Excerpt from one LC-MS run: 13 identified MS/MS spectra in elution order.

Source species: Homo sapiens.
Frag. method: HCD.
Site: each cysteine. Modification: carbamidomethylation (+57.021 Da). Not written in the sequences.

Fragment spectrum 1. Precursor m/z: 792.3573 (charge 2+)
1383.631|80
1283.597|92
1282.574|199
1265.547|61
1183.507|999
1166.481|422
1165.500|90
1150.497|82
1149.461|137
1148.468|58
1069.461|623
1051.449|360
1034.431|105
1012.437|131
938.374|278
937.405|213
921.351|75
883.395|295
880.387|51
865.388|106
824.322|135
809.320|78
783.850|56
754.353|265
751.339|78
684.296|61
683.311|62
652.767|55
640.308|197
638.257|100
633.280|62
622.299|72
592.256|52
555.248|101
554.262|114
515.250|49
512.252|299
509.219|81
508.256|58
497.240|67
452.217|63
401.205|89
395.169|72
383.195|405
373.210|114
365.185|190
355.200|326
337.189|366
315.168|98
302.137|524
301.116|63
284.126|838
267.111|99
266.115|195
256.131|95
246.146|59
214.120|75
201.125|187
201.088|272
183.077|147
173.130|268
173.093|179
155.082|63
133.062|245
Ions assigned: 133.062 y1, 246.146 y2, 512.252 y4, 640.308 y6, 754.353 y7, 883.395 y8, 1012.437 y9, 1069.461 y10, 1183.507 y11, 592.256 y11(2+), 1282.574 y12, 1383.631 y13, 201.088 b2, 302.137 b3, 401.205 b4, 515.250 b5, 622.299 y6-H2O, 865.388 y8-H2O, 1051.449 y10-H2O, 1165.500 y11-H2O, 1166.481 y11-NH3, 1265.547 y12-NH3, 633.280 y12-NH3(2+), 183.077 b2-H2O, 284.126 b3-H2O, 383.195 b4-H2O, 497.240 b5-H2O, 554.262 b6-H2O, 555.248 b6-NH3, 173.093 a2, 373.210 a4, 783.850 p-NH3(2+), 173.130 internal TV-CO, 201.125 internal TV, 214.120 internal VN, 267.111 internal HE, 301.116 internal NGE, 315.168 internal TVN, 395.169 internal GAHE
Rank 1: EATVNGEENGAHEIN (0.99)

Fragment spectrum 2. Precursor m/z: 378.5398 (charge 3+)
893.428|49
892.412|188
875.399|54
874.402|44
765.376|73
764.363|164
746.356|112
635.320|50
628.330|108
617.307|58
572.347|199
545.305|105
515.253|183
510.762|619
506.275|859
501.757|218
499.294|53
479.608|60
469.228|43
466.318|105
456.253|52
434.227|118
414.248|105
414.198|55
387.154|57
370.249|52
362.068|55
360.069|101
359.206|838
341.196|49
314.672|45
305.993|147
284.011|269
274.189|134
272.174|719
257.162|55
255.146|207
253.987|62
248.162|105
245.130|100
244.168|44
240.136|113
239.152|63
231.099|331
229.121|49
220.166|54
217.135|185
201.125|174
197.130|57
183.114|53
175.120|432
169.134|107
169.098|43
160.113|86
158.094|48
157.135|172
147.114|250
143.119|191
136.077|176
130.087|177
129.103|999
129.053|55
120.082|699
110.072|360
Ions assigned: 175.120 y1, 272.174 y2, 359.206 y3, 506.275 y4, 635.320 y5, 764.363 y6, 510.762 y8(2+), 370.249 b3, 499.294 b4, 628.330 b5, 314.672 b5(2+), 158.094 y1-NH3, 255.146 y2-NH3, 341.196 y3-H2O, 245.130 y4-NH3(2+), 617.307 y5-H2O, 746.356 y6-H2O, 875.399 y7-NH3, 501.757 y8-H2O(2+), 257.162 internal KQ, 387.154 internal QEE, 515.253 internal KQEE, 120.082 imm(F)
Rank 1: IKQEEFSPR (0.99)

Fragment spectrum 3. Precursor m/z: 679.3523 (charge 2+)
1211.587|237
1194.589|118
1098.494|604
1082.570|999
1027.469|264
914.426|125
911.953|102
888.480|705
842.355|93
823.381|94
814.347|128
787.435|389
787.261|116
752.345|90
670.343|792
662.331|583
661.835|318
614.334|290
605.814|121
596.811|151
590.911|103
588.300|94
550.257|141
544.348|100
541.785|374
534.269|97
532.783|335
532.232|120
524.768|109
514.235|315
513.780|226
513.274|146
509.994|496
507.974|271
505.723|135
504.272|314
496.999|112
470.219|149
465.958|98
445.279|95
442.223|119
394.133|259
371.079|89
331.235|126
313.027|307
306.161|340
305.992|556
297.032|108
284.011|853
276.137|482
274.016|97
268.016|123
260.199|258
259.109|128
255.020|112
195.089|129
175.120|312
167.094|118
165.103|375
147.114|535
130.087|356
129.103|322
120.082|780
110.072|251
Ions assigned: 147.114 y1, 260.199 y2, 331.235 y3, 445.279 y4, 544.348 y5, 787.435 y7, 888.480 y8, 513.274 y9(2+), 1082.570 y10, 541.785 y10(2+), 605.814 y11(2+), 276.137 b2, 470.219 b4, 814.347 b7, 1027.469 b9, 514.235 b9(2+), 1098.494 b10, 1211.587 b11, 129.103 y1-H2O, 130.087 y1-NH3, 504.272 y9-H2O(2+), 532.783 y10-H2O(2+), 596.811 y11-H2O(2+), 259.109 b2-NH3, 505.723 b9-NH3(2+), 442.223 a4, 670.343 p-H2O(2+), 167.094 internal GH-CO, 195.089 internal GH, 110.072 imm(H), 120.082 imm(F)
Rank 1: FQGHTNEVNAIK (0.99)

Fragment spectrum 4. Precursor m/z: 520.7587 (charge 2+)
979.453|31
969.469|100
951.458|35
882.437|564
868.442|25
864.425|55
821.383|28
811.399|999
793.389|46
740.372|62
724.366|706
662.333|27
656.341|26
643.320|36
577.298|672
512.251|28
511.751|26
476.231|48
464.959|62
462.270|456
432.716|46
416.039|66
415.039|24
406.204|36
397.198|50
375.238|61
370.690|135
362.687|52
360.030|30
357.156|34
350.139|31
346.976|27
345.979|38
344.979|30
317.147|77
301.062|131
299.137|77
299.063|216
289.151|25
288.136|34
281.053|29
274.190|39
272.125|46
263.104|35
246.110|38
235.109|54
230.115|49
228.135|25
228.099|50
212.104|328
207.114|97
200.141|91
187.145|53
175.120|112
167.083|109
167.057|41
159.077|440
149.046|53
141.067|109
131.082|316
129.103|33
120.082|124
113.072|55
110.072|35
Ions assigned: 175.120 y1, 274.190 y2, 375.238 y3, 462.270 y4, 577.298 y5, 289.151 y5(2+), 724.366 y6, 362.687 y6(2+), 811.399 y7, 406.204 y7(2+), 882.437 y8, 969.469 y9, 159.077 b2, 230.115 b3, 317.147 b4, 793.389 y7-H2O, 397.198 y7-H2O(2+), 864.425 y8-H2O, 432.716 y8-H2O(2+), 951.458 y9-H2O, 476.231 y9-H2O(2+), 141.067 b2-H2O, 212.104 b3-H2O, 299.137 b4-H2O, 131.082 a2, 511.751 p-H2O(2+), 207.114 internal SF-CO, 228.099 internal SAS-H2O, 235.109 internal SF, 246.110 internal SAS, 263.104 internal FD, 350.139 internal SFD, 120.082 imm(F), 512.251 p-H2O(2+) 13C
Rank 1: ASASFDSTVR (0.99)

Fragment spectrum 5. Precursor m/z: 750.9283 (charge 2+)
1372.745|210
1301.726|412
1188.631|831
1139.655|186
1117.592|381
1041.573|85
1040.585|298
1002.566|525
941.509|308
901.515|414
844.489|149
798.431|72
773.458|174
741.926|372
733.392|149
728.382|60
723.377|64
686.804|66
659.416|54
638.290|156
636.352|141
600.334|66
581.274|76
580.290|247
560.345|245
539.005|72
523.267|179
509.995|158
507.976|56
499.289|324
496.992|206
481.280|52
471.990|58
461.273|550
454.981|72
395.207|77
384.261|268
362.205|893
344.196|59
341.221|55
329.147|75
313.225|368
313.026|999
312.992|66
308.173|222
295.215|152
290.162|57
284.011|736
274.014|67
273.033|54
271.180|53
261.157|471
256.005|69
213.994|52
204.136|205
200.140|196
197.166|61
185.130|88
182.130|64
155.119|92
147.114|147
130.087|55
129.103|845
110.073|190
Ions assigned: 147.114 y1, 204.136 y2, 261.157 y3, 362.205 y4, 461.273 y5, 560.345 y6, 659.416 y7, 773.458 y8, 844.489 y9, 901.515 y10, 1002.566 y11, 1117.592 y12, 1188.631 y13, 1301.726 y14, 1372.745 y15, 200.140 b2, 313.225 b3, 384.261 b4, 499.289 b5, 600.334 b6, 941.509 b10, 1040.585 b11, 1139.655 b12, 129.103 y1-H2O, 130.087 y1-NH3, 344.196 y4-H2O, 182.130 b2-H2O, 295.215 b3-H2O, 481.280 b5-H2O, 741.926 p-H2O(2+), 185.130 internal AI
Rank 1: KAIADTGANVVVTGGK (0.99)

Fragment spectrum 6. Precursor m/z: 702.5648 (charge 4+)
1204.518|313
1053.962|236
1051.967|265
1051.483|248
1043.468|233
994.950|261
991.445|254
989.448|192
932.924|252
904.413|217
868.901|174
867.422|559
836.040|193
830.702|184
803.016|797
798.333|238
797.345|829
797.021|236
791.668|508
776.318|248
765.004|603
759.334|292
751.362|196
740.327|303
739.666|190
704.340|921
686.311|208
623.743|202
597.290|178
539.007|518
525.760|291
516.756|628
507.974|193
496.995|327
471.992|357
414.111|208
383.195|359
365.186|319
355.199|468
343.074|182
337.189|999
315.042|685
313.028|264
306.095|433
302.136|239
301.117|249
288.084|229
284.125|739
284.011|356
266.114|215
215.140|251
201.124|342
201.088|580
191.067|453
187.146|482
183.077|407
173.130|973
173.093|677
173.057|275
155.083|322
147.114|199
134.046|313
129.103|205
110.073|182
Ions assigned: 134.046 y1, 191.067 y2, 306.095 y3, 776.318 y7, 904.413 y8, 991.445 y9, 989.448 y18(2+), 1053.962 y19(2+), 765.004 y21(3+), 803.016 y22(3+), 836.040 y23(3+), 201.088 b2, 302.136 b3, 797.021 b22(3+), 173.057 y2-H2O, 288.084 y3-H2O, 183.077 b2-H2O, 284.125 b3-H2O, 383.195 b4-H2O, 173.093 a2, 301.117 internal NGE, 110.073 imm(H)
Rank 1: EATVNGEENGAHEINNHSKPMEIDGD (0.99)

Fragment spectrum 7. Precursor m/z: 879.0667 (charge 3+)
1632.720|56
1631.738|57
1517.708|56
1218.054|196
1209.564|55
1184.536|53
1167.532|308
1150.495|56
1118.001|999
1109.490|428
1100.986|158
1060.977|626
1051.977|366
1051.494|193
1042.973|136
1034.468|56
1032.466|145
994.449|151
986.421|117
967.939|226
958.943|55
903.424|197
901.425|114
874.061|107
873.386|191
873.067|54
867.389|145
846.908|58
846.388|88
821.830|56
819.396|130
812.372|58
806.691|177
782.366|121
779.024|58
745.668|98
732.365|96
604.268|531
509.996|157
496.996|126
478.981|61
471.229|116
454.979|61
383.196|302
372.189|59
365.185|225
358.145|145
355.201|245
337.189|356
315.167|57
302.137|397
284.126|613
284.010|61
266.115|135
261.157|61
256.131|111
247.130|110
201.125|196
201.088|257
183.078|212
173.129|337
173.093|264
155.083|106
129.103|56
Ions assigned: 247.130 y2, 604.268 y5, 732.365 y6, 819.396 y7, 1184.536 y10, 782.366 y13(2+), 846.388 y15(2+), 903.424 y16(2+), 967.939 y17(2+), 1032.466 y18(2+), 1060.977 y19(2+), 1118.001 y20(2+), 1167.532 y21(2+), 1218.054 y22(2+), 812.372 y22(3+), 201.088 b2, 302.137 b3, 958.943 y17-H2O(2+), 1051.977 y19-H2O(2+), 1109.490 y20-NH3(2+), 183.078 b2-H2O, 284.126 b3-H2O, 383.196 b4-H2O, 173.093 a2, 873.067 p-H2O(3+), 873.386 p-NH3(3+), 173.129 internal TV-CO, 201.125 internal TV, 315.167 internal TVN, 358.145 internal PME, 372.189 internal TVNG, 471.229 internal PMEI
Rank 1: EATVNGEENGAHEINNHSKPMEID (0.99)

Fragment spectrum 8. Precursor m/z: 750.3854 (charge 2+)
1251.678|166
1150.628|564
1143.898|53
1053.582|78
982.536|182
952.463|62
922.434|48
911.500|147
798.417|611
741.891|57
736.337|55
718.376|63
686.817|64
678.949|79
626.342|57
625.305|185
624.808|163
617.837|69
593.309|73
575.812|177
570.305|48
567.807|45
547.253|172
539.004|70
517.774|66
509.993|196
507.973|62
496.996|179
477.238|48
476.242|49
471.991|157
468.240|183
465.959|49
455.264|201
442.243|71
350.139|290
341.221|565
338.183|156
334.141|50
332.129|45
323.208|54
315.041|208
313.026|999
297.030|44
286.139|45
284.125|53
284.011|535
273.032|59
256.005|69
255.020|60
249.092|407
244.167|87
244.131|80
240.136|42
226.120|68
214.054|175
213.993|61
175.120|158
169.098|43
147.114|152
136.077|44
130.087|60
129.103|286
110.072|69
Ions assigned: 147.114 y1, 244.167 y2, 341.221 y3, 455.264 y4, 798.417 y7, 911.500 y8, 982.536 y9, 1053.582 y10, 1150.628 y11, 575.812 y11(2+), 1251.678 y12, 626.342 y12(2+), 249.092 b2, 350.139 b3, 129.103 y1-H2O, 130.087 y1-NH3, 323.208 y3-H2O, 286.139 b3-CH4SO, 332.129 b3-H2O, 169.098 internal PA, 240.136 internal PAA
Rank 1: TM[Oxidation]TPAAISQQNPPK (0.99)

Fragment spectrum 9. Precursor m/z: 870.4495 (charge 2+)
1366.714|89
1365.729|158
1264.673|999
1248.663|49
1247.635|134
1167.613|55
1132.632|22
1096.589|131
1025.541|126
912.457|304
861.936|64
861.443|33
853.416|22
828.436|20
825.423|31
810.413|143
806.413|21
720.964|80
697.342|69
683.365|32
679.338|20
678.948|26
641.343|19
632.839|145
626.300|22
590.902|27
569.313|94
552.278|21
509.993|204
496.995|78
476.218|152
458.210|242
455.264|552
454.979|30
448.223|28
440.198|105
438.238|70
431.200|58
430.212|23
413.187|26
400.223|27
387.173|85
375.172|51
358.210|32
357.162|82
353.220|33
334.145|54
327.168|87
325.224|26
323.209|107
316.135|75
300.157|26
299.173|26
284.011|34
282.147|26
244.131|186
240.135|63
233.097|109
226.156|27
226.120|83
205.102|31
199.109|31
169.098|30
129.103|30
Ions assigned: 358.210 y3, 455.264 y4, 569.313 y5, 825.423 y7, 912.457 y8, 1025.541 y9, 1096.589 y10, 1167.613 y11, 1264.673 y12, 632.839 y12(2+), 1365.729 y13, 683.365 y13(2+), 244.131 b3, 375.172 b4, 476.218 b5, 828.436 b9, 438.238 y4-NH3, 552.278 y5-NH3, 448.223 y8-NH3(2+), 1247.635 y12-NH3, 226.120 b3-H2O, 357.162 b4-H2O, 458.210 b5-H2O, 626.300 b7-H2O, 697.342 b8-H2O, 810.413 b9-H2O, 861.443 p-H2O(2+), 861.936 p-NH3(2+), 169.098 internal PA, 199.109 internal TP, 205.102 internal TM-CO, 226.156 internal PK, 233.097 internal TM, 240.135 internal PAA, 316.135 internal TMT-H2O, 323.209 internal PPK, 334.145 internal TMT, 353.220 internal PAAI, 400.223 internal AISQ, 431.200 internal TMTP
Rank 1: AATMTPAAISQQNPPKN (0.99)

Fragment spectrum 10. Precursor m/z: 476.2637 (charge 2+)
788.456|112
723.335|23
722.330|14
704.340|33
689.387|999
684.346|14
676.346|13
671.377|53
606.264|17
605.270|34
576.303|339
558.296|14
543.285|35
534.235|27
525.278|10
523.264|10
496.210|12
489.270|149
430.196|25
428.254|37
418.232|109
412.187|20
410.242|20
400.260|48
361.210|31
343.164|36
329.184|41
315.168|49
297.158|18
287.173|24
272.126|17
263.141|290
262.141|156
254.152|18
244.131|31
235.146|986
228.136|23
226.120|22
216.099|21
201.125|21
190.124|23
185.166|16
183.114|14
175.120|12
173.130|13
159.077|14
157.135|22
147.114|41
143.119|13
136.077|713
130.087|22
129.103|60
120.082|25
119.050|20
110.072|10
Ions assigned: 147.114 y1, 262.141 y2, 361.210 y3, 418.232 y4, 489.270 y5, 576.303 y6, 689.387 y7, 788.456 y8, 263.141 b2, 129.103 y1-H2O, 130.087 y1-NH3, 244.131 y2-H2O, 558.296 y6-H2O, 671.377 y7-H2O, 235.146 a2, 159.077 internal SA, 173.130 internal LS-CO, 183.114 internal LS-H2O, 201.125 internal LS, 216.099 internal SAG, 228.136 internal AGV, 272.126 internal GVD, 315.168 internal SAGV, 329.184 internal LSAG, 343.164 internal AGVD, 136.077 imm(Y)
Rank 1: YVLSAGVDK (0.99)

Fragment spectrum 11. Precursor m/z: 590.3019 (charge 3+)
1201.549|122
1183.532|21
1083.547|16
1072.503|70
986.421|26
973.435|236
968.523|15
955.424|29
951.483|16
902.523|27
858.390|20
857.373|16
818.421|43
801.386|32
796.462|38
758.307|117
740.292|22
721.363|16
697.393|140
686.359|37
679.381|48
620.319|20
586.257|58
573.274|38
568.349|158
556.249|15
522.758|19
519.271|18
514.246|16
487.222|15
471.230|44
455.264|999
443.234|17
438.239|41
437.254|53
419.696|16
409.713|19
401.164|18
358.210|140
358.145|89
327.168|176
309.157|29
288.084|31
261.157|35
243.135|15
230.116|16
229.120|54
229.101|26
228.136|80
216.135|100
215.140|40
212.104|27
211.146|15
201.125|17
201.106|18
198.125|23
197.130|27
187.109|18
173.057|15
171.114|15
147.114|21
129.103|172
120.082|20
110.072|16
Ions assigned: 147.114 y1, 261.157 y2, 358.210 y3, 455.264 y4, 228.136 y4(2+), 568.349 y5, 697.393 y6, 796.462 y7, 1083.547 y10, 216.135 b2, 573.274 b5, 686.359 b6, 801.386 b7, 973.435 b9, 487.222 b9(2+), 1072.503 b10, 1201.549 b11, 129.103 y1-H2O, 437.254 y4-H2O, 438.239 y4-NH3, 679.381 y6-H2O, 951.483 y9-NH3, 198.125 b2-H2O, 556.249 b5-NH3, 955.424 b9-H2O, 1183.532 b11-H2O, 173.057 internal DG, 201.106 internal PM-CO, 201.125 internal ID-CO, 211.146 internal IP, 212.104 internal PN, 215.140 internal EI-CO, 229.101 internal PM, 229.120 internal ID, 243.135 internal EI, 288.084 internal DGD, 309.157 internal PPN, 358.145 internal PME, 471.230 internal PMEI, 586.257 internal PMEID
Rank 1: SKPMEIDGDVEIPPNK (0.99)

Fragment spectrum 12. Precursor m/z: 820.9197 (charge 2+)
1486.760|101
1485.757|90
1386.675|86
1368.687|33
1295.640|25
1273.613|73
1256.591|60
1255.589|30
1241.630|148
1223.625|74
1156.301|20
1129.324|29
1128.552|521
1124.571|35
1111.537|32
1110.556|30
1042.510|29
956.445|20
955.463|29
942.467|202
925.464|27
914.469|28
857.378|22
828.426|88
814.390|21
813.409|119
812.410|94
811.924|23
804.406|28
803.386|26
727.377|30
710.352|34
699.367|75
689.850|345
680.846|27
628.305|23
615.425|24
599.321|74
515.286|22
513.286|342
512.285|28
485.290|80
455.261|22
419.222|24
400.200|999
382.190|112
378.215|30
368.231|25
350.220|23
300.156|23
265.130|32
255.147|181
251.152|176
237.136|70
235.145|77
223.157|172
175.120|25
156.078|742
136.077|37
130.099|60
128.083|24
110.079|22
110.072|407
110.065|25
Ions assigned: 156.078 y1, 255.147 y2, 368.231 y3, 455.261 y4, 512.285 y5, 599.321 y6, 727.377 y7, 828.426 y8, 942.467 y9, 1128.552 y10, 1241.630 y11, 689.850 y12(2+), 400.200 b3, 513.286 b4, 699.367 b5, 813.409 b6, 1042.510 b8, 1273.613 b11, 1386.675 b12, 1485.757 b13, 237.136 y2-H2O, 350.220 y3-H2O, 710.352 y7-NH3, 1223.625 y11-H2O, 680.846 y12-H2O(2+), 382.190 b3-H2O, 1111.537 b9-H2O, 1255.589 b11-H2O, 628.305 b11-H2O(2+), 1368.687 b12-H2O, 235.145 a2, 485.290 a4, 812.410 p-NH3(2+), 223.157 internal HI-CO, 251.152 internal HI, 110.072 imm(H), 136.077 imm(Y), 1486.760 b13 13C
Rank 1: YVHIWNTQSGSLVH (0.99)

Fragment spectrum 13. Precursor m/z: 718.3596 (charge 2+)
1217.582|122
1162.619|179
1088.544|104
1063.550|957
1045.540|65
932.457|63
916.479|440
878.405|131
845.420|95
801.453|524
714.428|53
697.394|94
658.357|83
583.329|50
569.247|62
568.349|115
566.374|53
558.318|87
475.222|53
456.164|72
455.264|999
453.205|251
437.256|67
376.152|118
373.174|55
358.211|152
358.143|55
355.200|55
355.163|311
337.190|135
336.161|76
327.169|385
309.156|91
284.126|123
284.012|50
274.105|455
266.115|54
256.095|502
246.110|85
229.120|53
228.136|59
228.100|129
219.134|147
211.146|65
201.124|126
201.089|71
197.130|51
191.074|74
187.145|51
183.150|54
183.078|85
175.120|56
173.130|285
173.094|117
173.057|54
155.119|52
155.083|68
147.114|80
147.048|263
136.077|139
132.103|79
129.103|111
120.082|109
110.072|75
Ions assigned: 132.103 y1, 219.134 y2, 558.318 y5, 801.453 y7, 916.479 y8, 1063.550 y9, 1162.619 y10, 173.057 b2, 274.105 b3, 373.174 b4, 878.405 b8, 1088.544 b10, 1217.582 b11, 201.124 y2-H2O, 697.394 y6-NH3, 1045.540 y9-H2O, 256.095 b3-H2O, 355.163 b4-H2O, 246.110 a3, 183.150 internal PI-CO, 211.146 internal PI, 120.082 imm(F)
Rank 1: DGTVFDSRPIESL (0.99)